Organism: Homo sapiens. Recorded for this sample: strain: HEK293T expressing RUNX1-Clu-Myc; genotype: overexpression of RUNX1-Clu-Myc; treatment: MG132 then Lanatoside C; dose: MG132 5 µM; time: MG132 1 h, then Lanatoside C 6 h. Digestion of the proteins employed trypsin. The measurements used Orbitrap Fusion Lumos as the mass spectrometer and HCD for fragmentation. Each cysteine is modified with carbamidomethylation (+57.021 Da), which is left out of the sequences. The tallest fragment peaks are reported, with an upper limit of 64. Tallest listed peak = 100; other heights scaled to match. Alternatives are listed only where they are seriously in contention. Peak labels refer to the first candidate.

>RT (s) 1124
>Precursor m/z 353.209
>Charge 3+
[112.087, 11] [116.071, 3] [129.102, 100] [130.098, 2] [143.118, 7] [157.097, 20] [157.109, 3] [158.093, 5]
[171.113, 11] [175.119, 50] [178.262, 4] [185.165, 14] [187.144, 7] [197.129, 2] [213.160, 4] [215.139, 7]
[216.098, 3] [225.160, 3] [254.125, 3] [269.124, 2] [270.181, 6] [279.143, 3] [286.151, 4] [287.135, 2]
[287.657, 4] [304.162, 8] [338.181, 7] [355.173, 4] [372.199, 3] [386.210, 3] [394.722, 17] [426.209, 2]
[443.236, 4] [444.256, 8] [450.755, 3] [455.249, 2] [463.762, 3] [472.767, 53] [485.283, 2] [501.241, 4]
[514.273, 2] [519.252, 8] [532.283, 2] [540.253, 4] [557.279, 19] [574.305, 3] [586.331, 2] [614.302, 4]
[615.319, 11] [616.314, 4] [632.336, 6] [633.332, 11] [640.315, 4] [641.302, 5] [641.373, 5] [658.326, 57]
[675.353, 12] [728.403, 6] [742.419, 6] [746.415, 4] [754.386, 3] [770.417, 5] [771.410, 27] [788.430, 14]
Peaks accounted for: 175.119 -> y1; 304.162 -> y2; 574.305 -> y4; 287.657 -> y4^2; 675.353 -> y5; 338.181 -> y5^2; 788.430 -> y6; 394.722 -> y6^2; 444.256 -> y7^2; 472.767 -> y8^2; 171.113 -> b2; 270.181 -> b3; 157.109 -> y1-H2O; 158.093 -> y1-NH3; 286.151 -> y2-H2O; 287.135 -> y2-NH3; 443.236 -> y3-NH3; 557.279 -> y4-NH3; 279.143 -> y4-NH3^2; 658.326 -> y5-NH3; 771.410 -> y6-NH3; 386.210 -> y6-NH3^2; 463.762 -> y8-H2O^2; 143.118 -> a2; 129.102 -> GV-CO internal; 157.097 -> GV internal; 185.165 -> VI-CO internal; 187.144 -> IT-CO internal; 197.129 -> IT-H2O internal; 213.160 -> VI internal; 215.139 -> IT internal; 216.098 -> TN internal; 372.199 -> TNR internal; 485.283 -> ITNR internal; 501.241 -> TNRE internal; 112.087 -> Imm-R-NH3
Peptide call: IGVITNRER (prob. 99%)
Modifications: none
Intensity explained: 81%
Bonds covered: 7 of 8
Source protein: Small ribosomal subunit protein eS4, X isoform (RPS4X, P62701)